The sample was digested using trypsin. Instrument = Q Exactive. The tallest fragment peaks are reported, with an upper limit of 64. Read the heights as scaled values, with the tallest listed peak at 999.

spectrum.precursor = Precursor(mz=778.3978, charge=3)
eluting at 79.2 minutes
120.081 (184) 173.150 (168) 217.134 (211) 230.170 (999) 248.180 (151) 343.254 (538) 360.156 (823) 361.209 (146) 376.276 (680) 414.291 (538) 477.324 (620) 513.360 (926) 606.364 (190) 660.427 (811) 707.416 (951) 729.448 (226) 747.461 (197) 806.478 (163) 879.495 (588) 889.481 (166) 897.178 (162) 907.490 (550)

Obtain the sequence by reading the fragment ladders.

A precursor at m/z 778.3978 with charge 3+ means a neutral mass of 2332.172 Da.

y ladder, starting at 19.018 for water plus a proton, read from the C-terminus:
y1 376.276: +357.258 = K(+229.16)
y2 477.324: +101.048 = T
y3 606.364: +129.040 = E
y4 707.416: +101.052 = T
y5 806.478: +99.062 = V
From: last y ion; to: whole peptide (MH+); difference: 1526.70 = an unresolved gap

b ladder from the N-terminus, baseline proton = 1.007:
b1 343.254: +342.247 = L/I with the terminal +229.16
b2 414.291: +71.037 = A
b3 513.360: +99.069 = V
b4 660.427: +147.067 = F
b5 747.461: +87.034 = S
b6 907.490: +160.029 = C(+57.02)

Joining the ladders at b 907.490 and y 806.478: 620.22 = an unresolved gap

What the steps support is [TMT6plex]-LAVFSC[Carbamidomethyl][620.22 Da]VTETK[TMT6plex]; they leave the rest open. Read L as L or I.

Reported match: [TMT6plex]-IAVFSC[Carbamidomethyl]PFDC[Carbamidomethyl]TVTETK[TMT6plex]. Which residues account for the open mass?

PFDC[Carbamidomethyl]T accounts for the 620.22 gap (calc. 620.226).
Whole peptide: calculated 2332.185 Da, measured 2332.172.

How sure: almost certain, 99%
Peak assignments:
120.081 → immonium F
230.170 → whole tag
343.254 → b1
360.156 → PFD internal
376.276 → y1
414.291 → b2
477.324 → y2
513.360 → b3
606.364 → y3
660.427 → b4
707.416 → y4
729.448 → b5-H2O
747.461 → b5
806.478 → y5
879.495 → a6
889.481 → b6-H2O
907.490 → b6